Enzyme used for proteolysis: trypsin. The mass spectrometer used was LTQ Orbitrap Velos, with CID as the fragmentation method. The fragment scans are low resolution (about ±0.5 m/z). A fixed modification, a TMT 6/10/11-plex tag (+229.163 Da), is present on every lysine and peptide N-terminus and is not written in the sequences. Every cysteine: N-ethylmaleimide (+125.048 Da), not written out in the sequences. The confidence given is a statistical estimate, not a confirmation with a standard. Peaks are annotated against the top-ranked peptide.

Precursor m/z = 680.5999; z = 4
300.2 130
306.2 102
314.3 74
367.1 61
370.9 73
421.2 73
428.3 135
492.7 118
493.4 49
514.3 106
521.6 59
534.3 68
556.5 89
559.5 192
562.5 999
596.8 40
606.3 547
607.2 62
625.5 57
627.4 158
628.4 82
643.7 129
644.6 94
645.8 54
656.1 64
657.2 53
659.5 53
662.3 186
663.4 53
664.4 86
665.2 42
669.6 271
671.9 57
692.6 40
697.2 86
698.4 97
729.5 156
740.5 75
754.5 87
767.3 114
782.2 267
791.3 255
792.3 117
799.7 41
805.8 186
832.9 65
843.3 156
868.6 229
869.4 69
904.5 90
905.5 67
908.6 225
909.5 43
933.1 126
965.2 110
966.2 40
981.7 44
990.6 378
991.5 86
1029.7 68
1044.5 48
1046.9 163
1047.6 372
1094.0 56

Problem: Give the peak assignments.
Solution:
| m/z | ion |
|---|---|
| 306.2 | y2 +MR |
| 421.2 | y3 +D |
| 534.3 | y4 +L |
| 662.3 | y5 +Q |
| 791.3 | y6 +E |
| 904.5 | y7 +L |
| 697.2 | y9(2+) +KM |
| 754.5 | y10(2+) +D |
| 868.6 | y11(2+) +C |
| 933.1 | y12(2+) +E |
| 990.6 | y13(2+) +D |
| 1046.9 | y14(2+) +L |
| 698.4 | y14(3+) |
| 367.1 | b1 +H |
| 514.3 | b2 +F |
| 627.4 | b3 +I |
| 314.3 | b3(2+) |
| 740.5 | b4 +L |
| 370.9 | b4(2+) |
| 428.3 | b5(2+) +D |
| 492.7 | b6(2+) +E |
| 664.4 | b8(2+) +CD |
| 562.5 | b9(3+) +K |
| 908.6 | b10(2+) +M |
| 606.3 | b10(3+) |
| 965.2 | b11(2+) +L |
| 1029.7 | b12(2+) +E |
| 729.5 | b13(3+) +Q |
| 767.3 | b14(3+) +L |
| 843.3 | b9(2+) or b16-H2O(3+) |
| 628.4 | b3 isotope |
| 663.4 | y5 isotope |
| 792.3 | y6 isotope |
| 905.5 | y7 isotope |

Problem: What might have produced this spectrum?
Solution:
1. HFILDECDKMLEQLDMR, very high

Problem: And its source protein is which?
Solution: Spliceosome RNA helicase Ddx39b (Ddx39b, Q9Z1N5), residues 192 to 208.

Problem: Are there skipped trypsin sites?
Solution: After K9; 1 in total.